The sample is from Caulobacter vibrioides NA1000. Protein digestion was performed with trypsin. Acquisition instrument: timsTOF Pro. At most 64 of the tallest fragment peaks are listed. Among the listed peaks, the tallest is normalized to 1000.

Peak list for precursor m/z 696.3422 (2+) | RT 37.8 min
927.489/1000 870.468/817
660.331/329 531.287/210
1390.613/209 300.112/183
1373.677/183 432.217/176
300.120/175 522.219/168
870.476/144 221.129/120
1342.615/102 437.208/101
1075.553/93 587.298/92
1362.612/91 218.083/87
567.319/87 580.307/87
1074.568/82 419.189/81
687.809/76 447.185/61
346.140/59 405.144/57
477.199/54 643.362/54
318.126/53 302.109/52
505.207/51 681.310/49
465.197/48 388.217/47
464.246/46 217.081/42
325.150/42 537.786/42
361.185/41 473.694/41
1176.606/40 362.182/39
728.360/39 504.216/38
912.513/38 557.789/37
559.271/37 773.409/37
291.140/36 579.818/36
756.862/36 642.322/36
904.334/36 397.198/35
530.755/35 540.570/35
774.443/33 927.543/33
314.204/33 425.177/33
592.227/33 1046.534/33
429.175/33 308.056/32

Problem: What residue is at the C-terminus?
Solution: Arginine, symbol R.

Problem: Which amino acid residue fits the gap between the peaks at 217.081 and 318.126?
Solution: Spacing 101.045 -> threonine (T), residue mass 101.048.

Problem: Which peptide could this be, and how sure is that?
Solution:
1. TDTFGPIEVAADR: 0.99

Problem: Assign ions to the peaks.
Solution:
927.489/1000[y9] 870.468/817[y8]
660.331/329[y6] 531.287/210[y5]
1390.613/209[?] 300.112/183[?]
1373.677/183[?] 432.217/176[y4]
300.120/175[b3-H2O] 522.219/168[b5]
870.476/144[?] 221.129/120[?]
1342.615/102[?] 437.208/101[?]
1075.553/93[?] 587.298/92[?]
1362.612/91[?] 218.083/87[?]
567.319/87[?] 580.307/87[?]
1074.568/82[y10] 419.189/81[?]
687.809/76[?] 447.185/61[b4-H2O]
346.140/59[?] 405.144/57[?]
477.199/54[?] 643.362/54[?]
318.126/53[b3] 302.109/52[?]
505.207/51[?] 681.310/49[?]
465.197/48[b4] 388.217/47[?]
464.246/46[y9²⁺] 217.081/42[b2]
325.150/42[?] 537.786/42[y10²⁺]
361.185/41[y3] 473.694/41[?]
1176.606/40[?] 362.182/39[?]
728.360/39[?] 504.216/38[b5-H2O]
912.513/38[?] 557.789/37[?]
559.271/37[?] 773.409/37[y7]
291.140/36[?] 579.818/36[?]
756.862/36[?] 642.322/36[y6-H2O]
904.334/36[?] 397.198/35[?]
530.755/35[?] 540.570/35[?]
774.443/33[?] 927.543/33[?]
314.204/33[?] 425.177/33[?]
592.227/33[?] 1046.534/33[?]
429.175/33[?] 308.056/32[?]